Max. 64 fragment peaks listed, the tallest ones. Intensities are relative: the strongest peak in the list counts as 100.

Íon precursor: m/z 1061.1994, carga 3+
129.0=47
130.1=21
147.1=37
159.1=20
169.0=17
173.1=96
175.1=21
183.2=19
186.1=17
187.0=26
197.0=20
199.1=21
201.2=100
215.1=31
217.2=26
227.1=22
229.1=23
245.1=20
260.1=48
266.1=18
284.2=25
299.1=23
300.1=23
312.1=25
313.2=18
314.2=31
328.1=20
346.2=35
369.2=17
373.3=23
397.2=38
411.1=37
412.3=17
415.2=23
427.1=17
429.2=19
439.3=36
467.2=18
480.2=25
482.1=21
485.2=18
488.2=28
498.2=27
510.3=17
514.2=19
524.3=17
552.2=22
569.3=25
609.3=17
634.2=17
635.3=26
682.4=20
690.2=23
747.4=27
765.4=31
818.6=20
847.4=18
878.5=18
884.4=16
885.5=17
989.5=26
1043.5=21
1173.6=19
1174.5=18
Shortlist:
1) SLLTN(deam)ETSELDLLDQRPFEQTDFDILK | 35%
Matched peaks:
y1	147.1
y2	260.1
y3	373.3
y4	488.2
y5	635.3
y16^2+	989.5
b2	201.2
b3	314.2
b4	415.2
b8	847.4
y1-18	129.0
b4-18	397.2
a2	173.1

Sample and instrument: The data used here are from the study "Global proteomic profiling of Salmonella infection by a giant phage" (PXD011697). This one is from Salmonella phage SPN3US. The sample: material: cells; medium: M9CA medium with glucose. The protease here was trypsin. Spectra were acquired on Orbitrap Fusion Lumos. The fragment scans are low resolution (about ±0.5 m/z).